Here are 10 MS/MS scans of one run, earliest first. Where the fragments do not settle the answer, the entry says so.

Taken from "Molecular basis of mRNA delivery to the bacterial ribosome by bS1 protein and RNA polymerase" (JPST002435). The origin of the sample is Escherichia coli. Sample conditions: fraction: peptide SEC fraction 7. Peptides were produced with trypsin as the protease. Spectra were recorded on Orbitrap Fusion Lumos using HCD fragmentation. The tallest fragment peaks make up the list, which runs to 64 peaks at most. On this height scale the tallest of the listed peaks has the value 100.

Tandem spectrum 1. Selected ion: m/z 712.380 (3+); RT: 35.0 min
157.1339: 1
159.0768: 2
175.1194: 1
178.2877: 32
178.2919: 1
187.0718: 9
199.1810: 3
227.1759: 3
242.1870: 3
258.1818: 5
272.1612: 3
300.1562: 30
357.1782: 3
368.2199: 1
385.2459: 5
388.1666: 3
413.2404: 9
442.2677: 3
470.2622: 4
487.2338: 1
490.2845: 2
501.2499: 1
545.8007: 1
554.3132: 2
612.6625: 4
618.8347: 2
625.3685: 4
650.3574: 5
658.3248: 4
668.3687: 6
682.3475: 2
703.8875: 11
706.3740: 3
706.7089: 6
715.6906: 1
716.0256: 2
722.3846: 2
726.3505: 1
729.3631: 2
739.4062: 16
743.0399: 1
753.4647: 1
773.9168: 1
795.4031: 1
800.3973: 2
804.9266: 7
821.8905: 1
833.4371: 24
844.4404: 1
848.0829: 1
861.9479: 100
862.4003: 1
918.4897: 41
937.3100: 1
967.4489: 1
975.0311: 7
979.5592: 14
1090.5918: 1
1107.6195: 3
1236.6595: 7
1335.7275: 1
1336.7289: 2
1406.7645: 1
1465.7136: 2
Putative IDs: no confident match

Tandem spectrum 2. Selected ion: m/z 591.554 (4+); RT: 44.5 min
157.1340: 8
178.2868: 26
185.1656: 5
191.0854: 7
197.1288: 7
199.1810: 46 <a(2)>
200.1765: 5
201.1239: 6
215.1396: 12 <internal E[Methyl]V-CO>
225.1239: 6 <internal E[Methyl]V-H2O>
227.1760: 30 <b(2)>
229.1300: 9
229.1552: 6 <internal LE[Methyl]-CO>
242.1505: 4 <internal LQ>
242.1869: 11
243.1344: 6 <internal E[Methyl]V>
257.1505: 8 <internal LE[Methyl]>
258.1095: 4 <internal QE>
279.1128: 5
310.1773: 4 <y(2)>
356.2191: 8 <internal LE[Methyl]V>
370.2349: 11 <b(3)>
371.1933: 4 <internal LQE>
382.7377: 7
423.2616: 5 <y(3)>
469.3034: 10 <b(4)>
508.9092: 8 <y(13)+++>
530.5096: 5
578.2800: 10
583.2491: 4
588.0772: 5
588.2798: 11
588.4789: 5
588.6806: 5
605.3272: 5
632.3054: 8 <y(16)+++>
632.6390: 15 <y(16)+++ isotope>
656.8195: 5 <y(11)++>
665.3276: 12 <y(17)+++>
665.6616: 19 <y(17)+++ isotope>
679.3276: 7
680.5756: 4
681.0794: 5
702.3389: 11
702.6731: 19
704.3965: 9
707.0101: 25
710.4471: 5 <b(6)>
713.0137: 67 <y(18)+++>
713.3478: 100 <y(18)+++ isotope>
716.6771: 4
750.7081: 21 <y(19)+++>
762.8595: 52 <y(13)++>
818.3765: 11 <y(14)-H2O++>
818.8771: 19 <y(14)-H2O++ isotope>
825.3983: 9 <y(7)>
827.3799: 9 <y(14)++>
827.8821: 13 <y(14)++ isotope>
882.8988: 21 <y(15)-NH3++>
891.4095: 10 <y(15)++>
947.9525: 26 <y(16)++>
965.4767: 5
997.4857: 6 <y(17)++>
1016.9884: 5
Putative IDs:
  ILE[Methyl]VLQEPDNHHVSAEDLYK	fairly confident, 90%

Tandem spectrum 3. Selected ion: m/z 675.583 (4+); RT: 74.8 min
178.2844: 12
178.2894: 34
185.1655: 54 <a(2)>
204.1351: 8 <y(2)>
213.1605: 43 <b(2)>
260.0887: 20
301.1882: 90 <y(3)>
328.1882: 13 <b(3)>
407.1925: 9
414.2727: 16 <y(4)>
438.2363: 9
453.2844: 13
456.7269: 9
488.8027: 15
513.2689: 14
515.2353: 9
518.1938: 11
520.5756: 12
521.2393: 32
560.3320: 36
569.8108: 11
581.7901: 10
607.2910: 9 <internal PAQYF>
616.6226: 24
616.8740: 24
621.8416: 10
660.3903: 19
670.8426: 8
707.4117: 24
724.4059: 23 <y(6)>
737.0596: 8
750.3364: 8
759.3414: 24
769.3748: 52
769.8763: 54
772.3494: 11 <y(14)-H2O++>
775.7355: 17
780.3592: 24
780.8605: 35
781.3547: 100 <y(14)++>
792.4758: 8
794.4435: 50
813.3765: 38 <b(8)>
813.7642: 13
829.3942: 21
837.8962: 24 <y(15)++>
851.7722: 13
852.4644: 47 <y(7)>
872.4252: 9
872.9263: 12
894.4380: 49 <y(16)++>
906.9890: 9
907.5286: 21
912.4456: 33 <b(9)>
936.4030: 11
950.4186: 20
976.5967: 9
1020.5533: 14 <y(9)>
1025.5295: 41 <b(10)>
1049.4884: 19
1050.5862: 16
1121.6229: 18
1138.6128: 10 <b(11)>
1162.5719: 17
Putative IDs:
  IVDAQGNDVLIPGTDM[Oxidation]PAQYFLPGK with an aluminium ion in place of three protons (+23.958 Da) (unlocalised)	leaning, 70%
  IVDAQGNDVLIP[Oxidation]GTDMPAQYFLPGK + an aluminium ion in place of three protons (+23.958 Da) (site open)	doubtful, 20%
Positional isomers that this scan does not fully resolve.

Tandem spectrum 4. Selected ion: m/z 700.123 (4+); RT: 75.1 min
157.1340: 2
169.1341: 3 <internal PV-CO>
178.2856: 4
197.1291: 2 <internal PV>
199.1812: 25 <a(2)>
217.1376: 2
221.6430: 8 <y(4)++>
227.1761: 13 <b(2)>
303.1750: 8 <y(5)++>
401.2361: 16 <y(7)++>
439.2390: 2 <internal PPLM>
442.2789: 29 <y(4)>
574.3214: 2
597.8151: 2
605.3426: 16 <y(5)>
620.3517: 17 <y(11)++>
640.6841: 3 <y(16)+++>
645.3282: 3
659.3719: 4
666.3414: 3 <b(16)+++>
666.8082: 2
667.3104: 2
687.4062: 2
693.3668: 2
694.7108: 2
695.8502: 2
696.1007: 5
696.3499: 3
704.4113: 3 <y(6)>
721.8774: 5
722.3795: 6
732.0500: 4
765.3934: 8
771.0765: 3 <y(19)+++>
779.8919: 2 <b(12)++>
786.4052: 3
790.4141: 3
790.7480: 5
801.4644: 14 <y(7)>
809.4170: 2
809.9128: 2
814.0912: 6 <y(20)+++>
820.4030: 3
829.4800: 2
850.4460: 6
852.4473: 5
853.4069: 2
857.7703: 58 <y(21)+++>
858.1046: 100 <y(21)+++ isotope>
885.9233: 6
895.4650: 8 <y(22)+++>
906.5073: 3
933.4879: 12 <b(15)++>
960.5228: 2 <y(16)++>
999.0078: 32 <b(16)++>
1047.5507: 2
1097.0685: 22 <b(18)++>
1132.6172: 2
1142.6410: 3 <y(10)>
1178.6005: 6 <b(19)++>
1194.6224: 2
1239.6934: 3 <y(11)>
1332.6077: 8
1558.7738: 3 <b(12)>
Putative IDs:
  IIMEYLDE[Methyl]RFPHPPLMPVYPVAR	tentative, 50%
  IIMEYLDER[Methyl]FPHPPLMPVYPVAR	doubtful, 25%
  IIME[Methyl]YLDERFPHPPLMPVYPVAR	doubtful, 5%
Positional isomers that this scan does not fully resolve.

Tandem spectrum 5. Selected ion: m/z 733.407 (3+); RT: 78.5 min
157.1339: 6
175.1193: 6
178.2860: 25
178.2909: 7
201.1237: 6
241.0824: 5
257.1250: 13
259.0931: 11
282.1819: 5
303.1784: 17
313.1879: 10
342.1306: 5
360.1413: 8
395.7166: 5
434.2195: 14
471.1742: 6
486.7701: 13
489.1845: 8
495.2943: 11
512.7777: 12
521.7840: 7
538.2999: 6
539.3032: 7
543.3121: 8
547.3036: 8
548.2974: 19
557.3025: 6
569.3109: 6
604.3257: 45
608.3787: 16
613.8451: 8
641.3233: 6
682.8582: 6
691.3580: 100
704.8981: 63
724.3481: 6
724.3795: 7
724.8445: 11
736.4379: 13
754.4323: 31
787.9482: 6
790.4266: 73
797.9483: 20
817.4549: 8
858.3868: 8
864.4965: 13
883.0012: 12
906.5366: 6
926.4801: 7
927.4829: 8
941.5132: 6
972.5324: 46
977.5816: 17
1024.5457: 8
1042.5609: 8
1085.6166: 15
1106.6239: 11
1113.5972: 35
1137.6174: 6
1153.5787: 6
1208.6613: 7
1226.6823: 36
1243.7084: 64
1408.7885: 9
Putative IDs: not identified

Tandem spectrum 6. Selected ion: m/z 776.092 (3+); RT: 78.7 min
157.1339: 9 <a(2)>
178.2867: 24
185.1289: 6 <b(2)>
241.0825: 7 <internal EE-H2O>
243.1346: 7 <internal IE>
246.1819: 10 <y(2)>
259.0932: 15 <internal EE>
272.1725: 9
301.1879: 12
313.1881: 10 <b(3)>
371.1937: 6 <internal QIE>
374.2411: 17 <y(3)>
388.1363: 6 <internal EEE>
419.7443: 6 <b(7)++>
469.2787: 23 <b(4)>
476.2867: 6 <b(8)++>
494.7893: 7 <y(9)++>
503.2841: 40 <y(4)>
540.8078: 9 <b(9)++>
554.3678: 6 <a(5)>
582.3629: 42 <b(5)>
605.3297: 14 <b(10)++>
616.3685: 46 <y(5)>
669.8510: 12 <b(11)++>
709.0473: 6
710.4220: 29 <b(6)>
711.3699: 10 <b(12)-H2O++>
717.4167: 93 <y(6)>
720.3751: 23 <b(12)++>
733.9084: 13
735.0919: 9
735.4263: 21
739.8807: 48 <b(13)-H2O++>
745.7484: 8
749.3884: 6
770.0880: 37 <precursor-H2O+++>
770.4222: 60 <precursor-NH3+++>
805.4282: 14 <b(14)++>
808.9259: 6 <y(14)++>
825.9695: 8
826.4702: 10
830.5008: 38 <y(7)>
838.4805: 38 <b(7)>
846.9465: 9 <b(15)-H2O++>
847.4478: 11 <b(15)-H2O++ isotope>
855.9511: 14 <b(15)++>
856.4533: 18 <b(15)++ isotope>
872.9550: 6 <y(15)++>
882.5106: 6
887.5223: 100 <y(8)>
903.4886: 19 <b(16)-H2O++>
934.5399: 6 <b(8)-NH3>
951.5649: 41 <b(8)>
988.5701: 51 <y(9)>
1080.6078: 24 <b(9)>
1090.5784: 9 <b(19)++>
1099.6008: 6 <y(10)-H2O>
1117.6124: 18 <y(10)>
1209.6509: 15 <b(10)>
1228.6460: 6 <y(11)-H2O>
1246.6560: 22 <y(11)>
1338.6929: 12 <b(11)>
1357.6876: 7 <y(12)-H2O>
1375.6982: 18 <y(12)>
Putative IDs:
  ALQK[Formyl]LQQIEEETGLTIEQVK	doubtful, 35%

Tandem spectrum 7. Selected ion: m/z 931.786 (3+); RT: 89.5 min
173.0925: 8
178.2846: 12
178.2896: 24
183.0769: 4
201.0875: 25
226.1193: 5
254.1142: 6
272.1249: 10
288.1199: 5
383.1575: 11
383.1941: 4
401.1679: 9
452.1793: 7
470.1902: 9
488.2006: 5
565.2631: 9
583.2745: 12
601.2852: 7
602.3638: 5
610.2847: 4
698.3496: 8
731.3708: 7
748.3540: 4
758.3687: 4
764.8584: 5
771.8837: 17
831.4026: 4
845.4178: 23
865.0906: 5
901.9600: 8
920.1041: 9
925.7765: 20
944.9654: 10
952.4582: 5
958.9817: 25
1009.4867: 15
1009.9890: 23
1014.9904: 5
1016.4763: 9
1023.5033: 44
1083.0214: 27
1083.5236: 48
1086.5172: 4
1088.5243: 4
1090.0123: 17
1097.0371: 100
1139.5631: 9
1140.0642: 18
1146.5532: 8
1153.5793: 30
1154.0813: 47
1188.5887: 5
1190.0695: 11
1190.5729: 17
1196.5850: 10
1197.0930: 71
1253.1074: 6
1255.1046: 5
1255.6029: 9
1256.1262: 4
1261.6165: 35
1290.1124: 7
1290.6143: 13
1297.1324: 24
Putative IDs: no peptide assigned

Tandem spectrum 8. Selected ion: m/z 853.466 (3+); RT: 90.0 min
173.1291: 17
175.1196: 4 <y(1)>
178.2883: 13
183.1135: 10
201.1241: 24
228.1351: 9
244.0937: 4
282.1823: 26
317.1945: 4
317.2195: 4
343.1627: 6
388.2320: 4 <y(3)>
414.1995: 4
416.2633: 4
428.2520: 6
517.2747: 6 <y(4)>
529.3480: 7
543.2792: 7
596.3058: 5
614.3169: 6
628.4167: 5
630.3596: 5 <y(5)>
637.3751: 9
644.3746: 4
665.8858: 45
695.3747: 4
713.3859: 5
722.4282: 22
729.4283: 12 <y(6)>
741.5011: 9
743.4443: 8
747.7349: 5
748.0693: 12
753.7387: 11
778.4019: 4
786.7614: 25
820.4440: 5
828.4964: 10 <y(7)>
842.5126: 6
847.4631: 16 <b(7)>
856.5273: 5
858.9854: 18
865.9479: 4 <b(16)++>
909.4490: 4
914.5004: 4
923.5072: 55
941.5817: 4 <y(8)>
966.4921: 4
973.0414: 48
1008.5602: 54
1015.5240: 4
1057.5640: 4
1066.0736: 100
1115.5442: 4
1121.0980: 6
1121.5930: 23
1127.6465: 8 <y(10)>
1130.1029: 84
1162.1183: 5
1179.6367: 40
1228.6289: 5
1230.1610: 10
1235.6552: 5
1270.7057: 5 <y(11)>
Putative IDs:
  LVKDYLDGVDVAE[Methyl]GELVVLENVR	doubtful, 35%

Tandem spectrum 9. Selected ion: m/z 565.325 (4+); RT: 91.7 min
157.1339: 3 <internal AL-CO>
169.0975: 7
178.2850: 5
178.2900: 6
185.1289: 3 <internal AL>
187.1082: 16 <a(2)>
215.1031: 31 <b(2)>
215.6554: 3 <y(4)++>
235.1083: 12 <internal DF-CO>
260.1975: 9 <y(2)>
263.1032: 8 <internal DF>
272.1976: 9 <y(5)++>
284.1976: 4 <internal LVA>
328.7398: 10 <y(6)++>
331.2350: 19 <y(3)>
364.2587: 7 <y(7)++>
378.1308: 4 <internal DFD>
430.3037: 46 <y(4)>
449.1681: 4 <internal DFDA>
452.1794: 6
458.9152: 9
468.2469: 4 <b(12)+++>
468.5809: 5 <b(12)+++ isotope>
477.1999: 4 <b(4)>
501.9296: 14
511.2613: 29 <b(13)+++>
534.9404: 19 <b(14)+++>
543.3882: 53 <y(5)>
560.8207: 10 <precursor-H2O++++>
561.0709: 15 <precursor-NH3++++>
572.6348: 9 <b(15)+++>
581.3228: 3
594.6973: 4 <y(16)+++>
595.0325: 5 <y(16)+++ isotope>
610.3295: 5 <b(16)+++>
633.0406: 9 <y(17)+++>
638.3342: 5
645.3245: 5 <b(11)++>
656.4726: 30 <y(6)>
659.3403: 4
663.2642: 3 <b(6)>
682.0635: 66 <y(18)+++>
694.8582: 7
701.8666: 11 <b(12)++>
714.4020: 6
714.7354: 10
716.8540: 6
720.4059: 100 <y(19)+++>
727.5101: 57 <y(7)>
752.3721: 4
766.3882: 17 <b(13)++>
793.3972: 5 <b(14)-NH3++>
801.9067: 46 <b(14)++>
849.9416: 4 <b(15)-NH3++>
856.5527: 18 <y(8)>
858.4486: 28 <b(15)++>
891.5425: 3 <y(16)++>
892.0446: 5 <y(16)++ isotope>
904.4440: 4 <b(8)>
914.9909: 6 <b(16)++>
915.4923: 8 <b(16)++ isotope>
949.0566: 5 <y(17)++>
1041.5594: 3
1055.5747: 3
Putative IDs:
  VDFDADKLKE[Methyl]NLEALLVALK	leaning, 75%
  VDFDADKLK[Methyl]ENLEALLVALK	doubtful, 10%
Positional isomers that this scan does not fully resolve.

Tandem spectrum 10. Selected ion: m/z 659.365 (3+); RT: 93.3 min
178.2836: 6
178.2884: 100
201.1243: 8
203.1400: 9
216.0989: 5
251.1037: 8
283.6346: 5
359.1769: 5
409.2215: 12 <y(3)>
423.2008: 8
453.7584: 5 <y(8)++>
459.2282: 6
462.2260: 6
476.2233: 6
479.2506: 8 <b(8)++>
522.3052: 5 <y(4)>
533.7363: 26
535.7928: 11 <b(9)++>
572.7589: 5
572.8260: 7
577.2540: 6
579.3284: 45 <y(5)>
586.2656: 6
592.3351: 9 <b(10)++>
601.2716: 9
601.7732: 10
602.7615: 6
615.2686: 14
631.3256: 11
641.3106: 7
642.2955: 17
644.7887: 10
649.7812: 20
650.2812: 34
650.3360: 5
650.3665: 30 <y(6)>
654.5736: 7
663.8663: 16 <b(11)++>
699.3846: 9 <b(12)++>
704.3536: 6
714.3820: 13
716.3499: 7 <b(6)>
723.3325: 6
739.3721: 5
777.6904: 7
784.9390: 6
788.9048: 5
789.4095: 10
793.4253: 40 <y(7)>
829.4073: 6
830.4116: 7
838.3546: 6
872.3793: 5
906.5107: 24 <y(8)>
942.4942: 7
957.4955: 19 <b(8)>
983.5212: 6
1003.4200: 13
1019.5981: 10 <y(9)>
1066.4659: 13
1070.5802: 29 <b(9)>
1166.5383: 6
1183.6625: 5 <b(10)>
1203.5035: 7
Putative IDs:
  KDLSE[Methyl]ELQILE[Methyl]AGLFSR	doubtful, 35%
  KDLSEE[Methyl]LQILE[Methyl]AGLFSR	doubtful, 35%
  KD[Methyl]LSEELQILE[Methyl]AGLFSR	doubtful, 15%
Positional isomers that this scan does not fully resolve.